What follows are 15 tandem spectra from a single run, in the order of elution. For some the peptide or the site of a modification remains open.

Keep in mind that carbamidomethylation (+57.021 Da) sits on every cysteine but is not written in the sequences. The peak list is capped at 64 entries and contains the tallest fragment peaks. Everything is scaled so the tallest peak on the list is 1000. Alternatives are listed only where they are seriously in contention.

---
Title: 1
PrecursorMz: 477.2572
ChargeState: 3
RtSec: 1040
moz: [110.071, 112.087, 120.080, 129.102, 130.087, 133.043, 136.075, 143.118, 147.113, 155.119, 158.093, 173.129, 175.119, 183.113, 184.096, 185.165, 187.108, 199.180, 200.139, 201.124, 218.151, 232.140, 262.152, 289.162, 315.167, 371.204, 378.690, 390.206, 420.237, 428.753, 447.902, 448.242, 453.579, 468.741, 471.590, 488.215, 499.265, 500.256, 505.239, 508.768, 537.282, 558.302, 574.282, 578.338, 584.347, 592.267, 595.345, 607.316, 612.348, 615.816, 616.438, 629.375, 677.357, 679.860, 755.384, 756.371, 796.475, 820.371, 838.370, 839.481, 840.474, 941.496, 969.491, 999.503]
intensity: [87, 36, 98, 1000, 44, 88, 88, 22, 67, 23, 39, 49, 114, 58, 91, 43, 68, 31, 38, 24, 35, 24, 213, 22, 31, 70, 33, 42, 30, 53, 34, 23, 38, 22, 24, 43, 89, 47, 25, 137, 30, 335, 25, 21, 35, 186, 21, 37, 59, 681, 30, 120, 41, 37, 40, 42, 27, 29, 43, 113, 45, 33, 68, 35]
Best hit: AKDVCPVRLESR
Confidence: very high, 99%
Theoretical neutral mass: 1428.7507 Da
Explained intensity: 40%
Protein: Fibroleukin (FGL2, Q14314)
Organism: Homo sapiens
Measured neutral mass: 1428.750 Da
Explained peaks:
175.119: y1+
262.152: y2+
428.753: y7++
508.768: y8++
558.302: y9++
615.816: y10++
679.860: y11++
453.579: y11+++
200.139: b2+
315.167: b3+
158.093: y1-NH3+
839.481: y7-NH3+
420.237: y7-NH3++
999.503: y8-NH3+
500.256: y8-NH3++
183.113: b2-NH3+
112.087: immonium R-NH3
133.043: immonium C(cam)

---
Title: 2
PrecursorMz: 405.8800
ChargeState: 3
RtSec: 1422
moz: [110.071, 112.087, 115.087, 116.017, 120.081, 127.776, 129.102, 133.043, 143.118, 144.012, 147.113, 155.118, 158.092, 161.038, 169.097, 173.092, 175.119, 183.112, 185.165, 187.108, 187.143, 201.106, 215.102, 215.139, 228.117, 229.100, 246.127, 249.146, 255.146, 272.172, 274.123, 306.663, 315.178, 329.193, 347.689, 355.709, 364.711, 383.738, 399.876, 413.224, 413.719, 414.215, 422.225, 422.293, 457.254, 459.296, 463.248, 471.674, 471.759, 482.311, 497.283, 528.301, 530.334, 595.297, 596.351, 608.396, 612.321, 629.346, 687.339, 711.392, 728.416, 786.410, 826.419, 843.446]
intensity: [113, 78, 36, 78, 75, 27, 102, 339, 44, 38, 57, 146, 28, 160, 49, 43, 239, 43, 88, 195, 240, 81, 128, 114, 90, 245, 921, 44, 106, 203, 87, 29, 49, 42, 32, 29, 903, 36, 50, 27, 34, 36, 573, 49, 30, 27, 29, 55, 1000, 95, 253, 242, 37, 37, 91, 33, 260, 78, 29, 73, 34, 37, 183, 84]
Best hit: CLVDVNSRPR
Confidence: very high, 99%
Theoretical neutral mass: 1214.6190 Da
Explained intensity: 68%
Protein: Polypeptide N-acetylgalactosaminyltransferase 18 (GALNT18, Q6P9A2)
Organism: Homo sapiens
Measured neutral mass: 1214.618 Da
Explained peaks:
175.119: y1+
272.172: y2+
629.346: y5+
315.178: y5++
728.416: y6+
364.711: y6++
843.446: y7+
422.225: y7++
471.759: y8++
528.301: y9++
274.123: b2+
158.092: y1-NH3+
255.146: y2-NH3+
612.321: y5-NH3+
306.663: y5-NH3++
711.392: y6-NH3+
355.709: y6-H2O++
826.419: y7-NH3+
413.224: y7-H2O++
463.248: y8-NH3++
133.043: a1+
246.127: a2+
399.876: prec-H2O+++
187.108: internal VD-CO
215.102: internal VD
457.254: internal VNSR
112.087: immonium R-NH3

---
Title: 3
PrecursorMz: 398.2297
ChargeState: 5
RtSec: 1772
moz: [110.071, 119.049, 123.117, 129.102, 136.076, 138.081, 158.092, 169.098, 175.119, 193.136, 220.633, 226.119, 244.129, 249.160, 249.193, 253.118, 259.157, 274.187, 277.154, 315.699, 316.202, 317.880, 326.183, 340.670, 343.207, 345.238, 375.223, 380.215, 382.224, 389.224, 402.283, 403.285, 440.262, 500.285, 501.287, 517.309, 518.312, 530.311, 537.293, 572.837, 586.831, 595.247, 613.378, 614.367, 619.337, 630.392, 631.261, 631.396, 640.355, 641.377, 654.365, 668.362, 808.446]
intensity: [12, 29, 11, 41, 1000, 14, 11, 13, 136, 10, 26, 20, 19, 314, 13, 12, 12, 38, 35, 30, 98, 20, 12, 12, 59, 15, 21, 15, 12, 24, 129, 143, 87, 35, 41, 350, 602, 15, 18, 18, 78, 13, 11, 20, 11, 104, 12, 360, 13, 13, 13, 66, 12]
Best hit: SREVAKHPPAVYVLPPAR
Confidence: high, 90%
Theoretical neutral mass: 1986.1163 Da
Explained intensity: 36%
Measured neutral mass: 1986.112 Da
Explained peaks:
175.119: y1+
343.207: y3+
440.262: y4+
220.633: y4++
808.446: b7+
537.293: b10++
586.831: b11++
668.362: b12++
158.092: y1-NH3+
326.183: y3-NH3+
654.365: b6-NH3+
110.071: immonium H
136.076: immonium Y

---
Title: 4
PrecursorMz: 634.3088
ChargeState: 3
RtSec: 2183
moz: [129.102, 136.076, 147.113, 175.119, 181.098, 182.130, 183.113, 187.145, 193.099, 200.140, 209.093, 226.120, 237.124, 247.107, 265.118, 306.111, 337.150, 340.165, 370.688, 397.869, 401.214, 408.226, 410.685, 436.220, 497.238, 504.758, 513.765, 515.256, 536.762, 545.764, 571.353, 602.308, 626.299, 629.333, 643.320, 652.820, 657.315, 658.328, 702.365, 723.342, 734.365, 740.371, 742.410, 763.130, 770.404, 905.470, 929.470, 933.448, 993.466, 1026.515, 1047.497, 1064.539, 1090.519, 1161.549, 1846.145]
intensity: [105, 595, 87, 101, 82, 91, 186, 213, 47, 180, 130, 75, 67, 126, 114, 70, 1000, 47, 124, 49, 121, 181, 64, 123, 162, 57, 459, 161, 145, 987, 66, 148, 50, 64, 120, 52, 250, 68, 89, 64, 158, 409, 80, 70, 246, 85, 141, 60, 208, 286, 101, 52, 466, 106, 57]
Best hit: REIEELYNNPQNPER
Confidence: very high, 99%
Theoretical neutral mass: 1899.9075 Da
Explained intensity: 26%
Protein: Maltase-glucoamylase (MGAM, O43451)
Organism: Homo sapiens
Measured neutral mass: 1899.905 Da
Explained peaks:
175.119: y1+
401.214: y3+
515.256: y4+
643.320: y5+
740.371: y6+
370.688: y6++
657.315: b5+
770.404: b6+
1047.497: b8+
1161.549: b9+
723.342: y6-NH3+
742.410: a6+
136.076: immonium Y

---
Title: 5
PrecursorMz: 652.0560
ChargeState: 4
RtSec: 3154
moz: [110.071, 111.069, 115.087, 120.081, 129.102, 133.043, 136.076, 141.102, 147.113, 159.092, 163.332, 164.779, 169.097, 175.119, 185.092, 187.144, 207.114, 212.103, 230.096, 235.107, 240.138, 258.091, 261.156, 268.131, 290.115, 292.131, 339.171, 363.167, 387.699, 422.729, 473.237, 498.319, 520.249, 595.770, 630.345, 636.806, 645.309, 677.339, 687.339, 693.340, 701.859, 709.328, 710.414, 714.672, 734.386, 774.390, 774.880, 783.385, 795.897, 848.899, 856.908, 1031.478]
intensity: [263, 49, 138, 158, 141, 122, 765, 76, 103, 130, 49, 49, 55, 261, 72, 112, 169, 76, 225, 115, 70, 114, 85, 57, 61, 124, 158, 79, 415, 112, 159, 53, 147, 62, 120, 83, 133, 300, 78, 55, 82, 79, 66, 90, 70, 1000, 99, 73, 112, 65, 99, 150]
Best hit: YAQTPANM[Oxidation]FYIVACDNRDQRR
Confidence: very high, 99%
Theoretical neutral mass: 2604.1962 Da
Explained intensity: 49%
Protein: Non-secretory ribonuclease (RNASE2, P10153)
Organism: Homo sapiens
Measured neutral mass: 2604.195 Da
Explained peaks:
175.119: y1+
422.729: y6++
595.770: y9++
645.309: y10++
701.859: y11++
783.385: y12++
856.908: y13++
714.672: y17+++
235.107: b2+
363.167: b3+
636.806: y10-NH3++
693.340: y11-NH3++
774.390: y12-H2O++
774.880: y12-NH3++
207.114: a2+
141.102: internal PA-CO
169.097: internal PA
120.081: immonium F
133.043: immonium C(cam)
136.076: immonium Y

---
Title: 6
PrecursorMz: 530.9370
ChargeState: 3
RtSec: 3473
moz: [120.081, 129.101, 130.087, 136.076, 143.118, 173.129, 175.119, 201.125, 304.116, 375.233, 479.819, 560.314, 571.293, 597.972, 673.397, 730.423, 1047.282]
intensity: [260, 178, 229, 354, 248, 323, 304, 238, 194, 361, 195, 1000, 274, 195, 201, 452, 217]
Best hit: VTTSDEDIGINAISR
Confidence: high, 90%
Theoretical neutral mass: 1589.7897 Da
Explained intensity: 59%
Protein: Protocadherin Fat 4 (FAT4, Q6V0I7)
Organism: Homo sapiens
Measured neutral mass: 1589.789 Da
Explained peaks:
175.119: y1+
375.233: y3+
560.314: y5+
673.397: y6+
730.423: y7+
201.125: b2+
173.129: a2+
304.116: internal TSD

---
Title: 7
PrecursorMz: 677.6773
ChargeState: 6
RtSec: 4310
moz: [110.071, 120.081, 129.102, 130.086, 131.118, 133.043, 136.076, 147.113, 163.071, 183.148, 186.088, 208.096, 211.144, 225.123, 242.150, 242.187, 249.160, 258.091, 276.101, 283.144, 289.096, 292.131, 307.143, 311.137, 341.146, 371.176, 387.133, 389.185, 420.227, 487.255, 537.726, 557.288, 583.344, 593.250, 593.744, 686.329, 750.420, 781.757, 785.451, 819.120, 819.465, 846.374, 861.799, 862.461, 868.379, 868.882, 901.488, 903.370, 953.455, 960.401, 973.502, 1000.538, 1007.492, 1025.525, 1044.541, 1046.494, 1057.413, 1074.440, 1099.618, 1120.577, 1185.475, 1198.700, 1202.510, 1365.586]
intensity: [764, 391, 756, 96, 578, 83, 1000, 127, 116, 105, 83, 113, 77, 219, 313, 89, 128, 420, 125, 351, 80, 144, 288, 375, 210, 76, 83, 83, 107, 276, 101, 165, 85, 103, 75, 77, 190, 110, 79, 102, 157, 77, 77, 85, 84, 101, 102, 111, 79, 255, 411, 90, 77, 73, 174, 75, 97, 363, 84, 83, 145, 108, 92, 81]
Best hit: LQGSMLKPSSLVVVHPLAKPGADPCLYQNGGCEHICK
Confidence: high, 90%
Theoretical neutral mass: 4060.0155 Da
Explained intensity: 59%
Protein: Pro-epidermal growth factor (EGF, P01133)
Organism: Homo sapiens
Measured neutral mass: 4060.020 Da
Explained peaks:
147.113: y1+
307.143: y2+
420.227: y3+
557.288: y4+
686.329: y5+
903.370: y7+
960.401: y8+
1074.440: y9+
537.726: y9++
1202.510: y10+
868.379: y14++
242.150: b2+
861.799: b25+++
129.102: y1-H2O+
130.086: y1-NH3+
1057.413: y9-NH3+
1185.475: y10-NH3+
225.123: b2-NH3+
183.148: internal PL-CO
186.088: internal QG
211.144: internal PL
242.187: internal LK
258.091: internal PC
276.101: internal GSM
292.131: internal YQ
341.146: internal PGAD
371.176: internal PCL
389.185: internal GSML
583.344: internal PSSLVV
110.071: immonium H
133.043: immonium C(cam)
136.076: immonium Y
868.882: y14++ iso1

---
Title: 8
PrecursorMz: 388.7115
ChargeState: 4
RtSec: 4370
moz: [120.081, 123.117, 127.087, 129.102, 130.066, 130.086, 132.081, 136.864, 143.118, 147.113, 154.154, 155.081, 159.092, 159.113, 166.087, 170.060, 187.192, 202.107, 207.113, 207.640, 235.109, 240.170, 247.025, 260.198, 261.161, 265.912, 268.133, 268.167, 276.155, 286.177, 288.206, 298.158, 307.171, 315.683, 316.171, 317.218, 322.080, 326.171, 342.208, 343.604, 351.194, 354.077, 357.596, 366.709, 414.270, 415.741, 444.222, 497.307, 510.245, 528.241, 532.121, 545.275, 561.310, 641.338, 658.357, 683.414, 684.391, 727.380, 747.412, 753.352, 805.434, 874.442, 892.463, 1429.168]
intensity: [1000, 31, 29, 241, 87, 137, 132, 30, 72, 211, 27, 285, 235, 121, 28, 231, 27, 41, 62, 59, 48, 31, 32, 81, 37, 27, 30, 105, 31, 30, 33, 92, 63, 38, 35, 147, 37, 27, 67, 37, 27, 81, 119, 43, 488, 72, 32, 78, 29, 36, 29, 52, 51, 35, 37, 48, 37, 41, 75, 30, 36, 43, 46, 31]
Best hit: WKETLFSVM[Oxidation]PGLK
Confidence: very high, 99%
Theoretical neutral mass: 1550.8167 Da
Explained intensity: 69%
Protein: Inter-alpha-trypsin inhibitor heavy chain H4 (ITIH4, Q14624)
Organism: Homo sapiens
Measured neutral mass: 1550.817 Da
Explained peaks:
147.113: y1+
260.198: y2+
317.218: y3+
159.113: y3++
414.270: y4+
207.640: y4++
561.310: y5+
747.412: y7+
444.222: b3+
545.275: b4+
658.357: b5+
805.434: b6+
892.463: b7+
129.102: y1-H2O+
130.086: y1-NH3+
497.307: y5-CH4SO+
683.414: y7-CH4SO+
298.158: b2-NH3+
528.241: b4-NH3+
641.338: b5-NH3+
874.442: b7-H2O+
127.087: internal PG-CO
155.081: internal PG
207.113: internal FS-CO
235.109: internal FS
261.161: internal LF
268.167: internal PGL
120.081: immonium F
159.092: immonium W

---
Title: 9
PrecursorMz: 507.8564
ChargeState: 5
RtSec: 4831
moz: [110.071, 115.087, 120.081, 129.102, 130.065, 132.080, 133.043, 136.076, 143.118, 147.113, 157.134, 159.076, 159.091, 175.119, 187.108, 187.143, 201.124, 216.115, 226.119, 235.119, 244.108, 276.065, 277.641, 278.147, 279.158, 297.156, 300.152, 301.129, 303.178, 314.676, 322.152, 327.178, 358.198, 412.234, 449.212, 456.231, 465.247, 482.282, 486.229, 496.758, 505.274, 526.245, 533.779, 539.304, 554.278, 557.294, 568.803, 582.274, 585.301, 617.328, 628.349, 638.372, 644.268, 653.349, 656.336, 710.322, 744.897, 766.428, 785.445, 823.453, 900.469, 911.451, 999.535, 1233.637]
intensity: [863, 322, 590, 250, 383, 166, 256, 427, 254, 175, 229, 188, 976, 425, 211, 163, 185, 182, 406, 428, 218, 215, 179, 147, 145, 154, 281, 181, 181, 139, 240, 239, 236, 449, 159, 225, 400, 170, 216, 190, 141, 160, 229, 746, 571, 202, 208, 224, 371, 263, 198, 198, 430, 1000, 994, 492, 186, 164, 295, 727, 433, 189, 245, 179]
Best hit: VDRDVAPGTLCDVAGWGIVNHAGR
Confidence: very high, 99%
Theoretical neutral mass: 2534.2448 Da
Explained intensity: 52%
Protein: Complement factor D (CFD, P00746)
Organism: Homo sapiens
Measured neutral mass: 2534.246 Da
Explained peaks:
175.119: y1+
303.178: y3+
554.278: y5+
277.641: y5++
653.349: y6+
327.178: y6++
766.428: y7+
823.453: y8+
412.234: y8++
505.274: y9++
533.779: y10++
486.229: b4+
585.301: b5+
656.336: b6+
911.451: b9+
456.231: b9++
496.758: y9-NH3++
187.108: a2+
159.076: internal GT
216.115: internal GW-CO
226.119: internal APG
244.108: internal GW
276.065: internal CD
301.129: internal GWG
644.268: internal PGTLCD
110.071: immonium H
133.043: immonium C(cam)
159.091: immonium W

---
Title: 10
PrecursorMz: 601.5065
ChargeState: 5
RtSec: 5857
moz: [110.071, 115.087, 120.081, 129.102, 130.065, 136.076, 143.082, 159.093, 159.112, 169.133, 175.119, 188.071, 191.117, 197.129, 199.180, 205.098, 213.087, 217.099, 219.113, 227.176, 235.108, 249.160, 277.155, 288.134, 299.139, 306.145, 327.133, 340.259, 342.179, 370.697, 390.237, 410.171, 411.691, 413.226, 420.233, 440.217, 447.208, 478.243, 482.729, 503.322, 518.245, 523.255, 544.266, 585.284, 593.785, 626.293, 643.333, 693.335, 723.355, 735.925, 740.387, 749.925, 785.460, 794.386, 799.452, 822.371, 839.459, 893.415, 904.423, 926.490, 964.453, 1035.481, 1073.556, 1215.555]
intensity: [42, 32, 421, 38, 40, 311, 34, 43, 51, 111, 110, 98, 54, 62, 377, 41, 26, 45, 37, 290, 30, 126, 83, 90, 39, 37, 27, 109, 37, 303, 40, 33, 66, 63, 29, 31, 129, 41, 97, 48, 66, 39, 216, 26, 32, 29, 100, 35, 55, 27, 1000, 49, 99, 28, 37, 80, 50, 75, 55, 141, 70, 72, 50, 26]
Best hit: IILYYTEPGSHVSQEAAAFSVPVMTHR
Confidence: high, 90%
Theoretical neutral mass: 3002.4960 Da
Explained intensity: 75%
Protein: Collagen alpha-1(XV) chain (COL15A1, P39059)
Organism: Homo sapiens
Measured neutral mass: 3002.496 Da
Explained peaks:
175.119: y1+
413.226: y3+
544.266: y4+
643.333: y5+
740.387: y6+
370.697: y6++
839.459: y7+
420.233: y7++
926.490: y8+
1073.556: y9+
227.176: b2+
340.259: b3+
503.322: b4+
723.355: y6-NH3+
199.180: a2+
115.087: internal AA-CO
143.082: internal AA
169.133: internal VP-CO
191.117: internal AF-CO
197.129: internal VP
217.099: internal FS-H2O
219.113: internal AF
235.108: internal FS
249.160: internal LY-CO
277.155: internal LY
288.134: internal AFS-H2O
299.139: internal YY-CO
306.145: internal AFS
327.133: internal YY
390.237: internal ILY
440.217: internal LYY
478.243: internal PGSHV
110.071: immonium H
120.081: immonium F
136.076: immonium Y

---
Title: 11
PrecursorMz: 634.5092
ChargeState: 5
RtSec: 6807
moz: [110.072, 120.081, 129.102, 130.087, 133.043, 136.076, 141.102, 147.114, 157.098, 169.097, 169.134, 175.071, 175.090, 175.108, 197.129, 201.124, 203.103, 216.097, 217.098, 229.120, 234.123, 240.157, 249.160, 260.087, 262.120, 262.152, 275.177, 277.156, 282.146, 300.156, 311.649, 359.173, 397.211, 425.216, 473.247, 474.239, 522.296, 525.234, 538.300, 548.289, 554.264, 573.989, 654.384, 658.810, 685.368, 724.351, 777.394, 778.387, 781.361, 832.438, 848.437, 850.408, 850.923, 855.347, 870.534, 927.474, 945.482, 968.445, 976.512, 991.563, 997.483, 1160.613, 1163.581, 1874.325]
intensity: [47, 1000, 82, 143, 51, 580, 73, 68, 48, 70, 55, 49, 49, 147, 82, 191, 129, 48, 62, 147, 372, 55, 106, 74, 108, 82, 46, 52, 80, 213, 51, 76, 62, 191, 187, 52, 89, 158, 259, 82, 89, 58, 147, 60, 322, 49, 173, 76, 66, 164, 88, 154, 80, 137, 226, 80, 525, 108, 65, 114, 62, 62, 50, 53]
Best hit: NFPPSQDASGDLYTTSSQLTLPATQCLAGK
Confidence: high, 90%
Theoretical neutral mass: 3167.5081 Da
Explained intensity: 58%
Protein: Immunoglobulin heavy constant alpha 1 (IGHA1, P01876)
Organism: Homo sapiens
Measured neutral mass: 3167.510 Da
Explained peaks:
147.114: y1+
548.289: y5+
777.394: y7+
848.437: y8+
945.482: y9+
473.247: y9++
262.120: b2+
359.173: b3+
129.102: y1-H2O+
130.087: y1-NH3+
927.474: y9-H2O+
234.123: a2+
141.102: internal PA-CO
169.097: internal PA
175.071: internal SS
175.108: internal TT-CO
201.124: internal DL-CO
203.103: internal TT
216.097: internal SQ
229.120: internal DL
249.160: internal LY-CO
260.087: internal SGD
277.156: internal LY
282.146: internal PPS
525.234: internal PPSQD
120.081: immonium F
133.043: immonium C(cam)
136.076: immonium Y

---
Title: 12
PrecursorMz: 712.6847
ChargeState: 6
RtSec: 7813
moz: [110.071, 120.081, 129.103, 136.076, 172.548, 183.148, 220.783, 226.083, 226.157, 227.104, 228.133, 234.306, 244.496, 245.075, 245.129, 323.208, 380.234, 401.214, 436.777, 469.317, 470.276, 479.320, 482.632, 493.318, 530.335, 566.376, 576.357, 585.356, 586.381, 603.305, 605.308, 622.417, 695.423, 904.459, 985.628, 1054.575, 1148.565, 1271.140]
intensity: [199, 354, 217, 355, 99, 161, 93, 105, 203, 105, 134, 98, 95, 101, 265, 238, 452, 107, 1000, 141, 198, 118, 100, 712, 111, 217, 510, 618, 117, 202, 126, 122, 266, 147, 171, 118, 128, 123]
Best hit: RGVPVLHLIPSPFPEVWHTMDDNEENLDESTIDNLNK
Confidence: low, 60%
Measured neutral mass: 4270.065 Da
Explained peaks:
603.305: y5+
904.459: y8+
1148.565: y10+
380.234: b7++
436.777: b8++
985.628: b9+
493.318: b9++
585.356: b11++
129.103: y1-H2O+
576.357: b11-H2O++
227.104: internal PE
228.133: internal NL
245.075: internal DE
245.129: internal PF
110.071: immonium H
120.081: immonium F

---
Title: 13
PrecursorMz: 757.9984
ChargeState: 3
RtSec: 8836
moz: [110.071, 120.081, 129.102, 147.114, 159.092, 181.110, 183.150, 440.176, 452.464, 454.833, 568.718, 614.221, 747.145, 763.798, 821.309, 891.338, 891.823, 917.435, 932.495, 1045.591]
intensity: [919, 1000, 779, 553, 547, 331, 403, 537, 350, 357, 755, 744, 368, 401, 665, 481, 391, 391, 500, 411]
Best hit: ACAHWSGHCCLWDASVQVK
Confidence: high, 90%
Theoretical neutral mass: 2270.9772 Da
Explained intensity: 60%
Protein: Uromodulin (UMOD, P07911)
Organism: Homo sapiens
Measured neutral mass: 2270.973 Da
Explained peaks:
147.114: y1+
932.495: y8+
1045.591: y9+
440.176: b4+
614.221: b10++
763.798: b12++
821.309: b13++
129.102: y1-H2O+
891.338: b15-H2O++
110.071: immonium H
159.092: immonium W

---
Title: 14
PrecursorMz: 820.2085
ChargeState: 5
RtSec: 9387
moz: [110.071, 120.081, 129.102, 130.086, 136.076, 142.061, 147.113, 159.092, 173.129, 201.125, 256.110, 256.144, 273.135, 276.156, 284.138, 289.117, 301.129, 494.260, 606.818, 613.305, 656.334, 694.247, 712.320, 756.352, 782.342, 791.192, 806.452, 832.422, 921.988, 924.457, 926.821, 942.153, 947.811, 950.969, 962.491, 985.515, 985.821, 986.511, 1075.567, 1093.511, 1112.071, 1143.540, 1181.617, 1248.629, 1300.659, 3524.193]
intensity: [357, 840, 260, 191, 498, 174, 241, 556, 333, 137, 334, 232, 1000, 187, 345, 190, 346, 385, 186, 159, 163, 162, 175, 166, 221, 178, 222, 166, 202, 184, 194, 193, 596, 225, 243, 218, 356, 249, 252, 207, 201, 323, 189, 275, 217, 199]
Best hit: NWPWASGGSSILAEFGTLHLEFM[Oxidation]HLSHLSGNPIFAEK
Confidence: high, 90%
Theoretical neutral mass: 4095.9942 Da
Explained intensity: 59%
Protein: Mannosyl-oligosaccharide 1,2-alpha-mannosidase IA (MAN1A1, P33908)
Organism: Homo sapiens
Measured neutral mass: 4096.006 Da
Explained peaks:
147.113: y1+
276.156: y2+
494.260: y4+
962.491: y9+
1075.567: y10+
606.818: y11++
1112.071: y19++
947.811: y25+++
985.515: y26+++
301.129: b2+
1143.540: b11+
129.102: y1-H2O+
130.086: y1-NH3+
273.135: a2+
173.129: internal SI-CO
201.125: internal SI
256.144: internal WP-CO
284.138: internal WP
289.117: internal SGGS
110.071: immonium H
120.081: immonium F
159.092: immonium W

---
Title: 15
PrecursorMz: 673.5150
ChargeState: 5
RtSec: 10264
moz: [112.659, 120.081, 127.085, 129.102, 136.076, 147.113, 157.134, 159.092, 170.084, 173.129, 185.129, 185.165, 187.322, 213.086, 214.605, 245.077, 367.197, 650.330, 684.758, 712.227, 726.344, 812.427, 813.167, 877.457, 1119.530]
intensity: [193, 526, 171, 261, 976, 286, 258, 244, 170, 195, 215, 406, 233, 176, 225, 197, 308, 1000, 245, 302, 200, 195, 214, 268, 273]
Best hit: QPNCDDPETEEAALVAIDYINQNLPWGYK
Confidence: low, 60%
Measured neutral mass: 3362.539 Da
Explained peaks:
147.113: y1+
367.197: y3+
650.330: y5+
877.457: y7+
129.102: y1-H2O+
157.134: internal AL-CO
185.129: internal AL
213.086: internal DP
136.076: immonium Y
159.092: immonium W

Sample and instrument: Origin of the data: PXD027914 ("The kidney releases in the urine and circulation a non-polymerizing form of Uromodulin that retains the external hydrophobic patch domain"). In terms of species, the sample is from Homo sapiens. Sample details: material: urine; method: Orbitrap Exploris 480, FAIMS 3 compensation voltages, 180 min gradient. The peptides result from digestion with trypsin. Frag. method: HCD.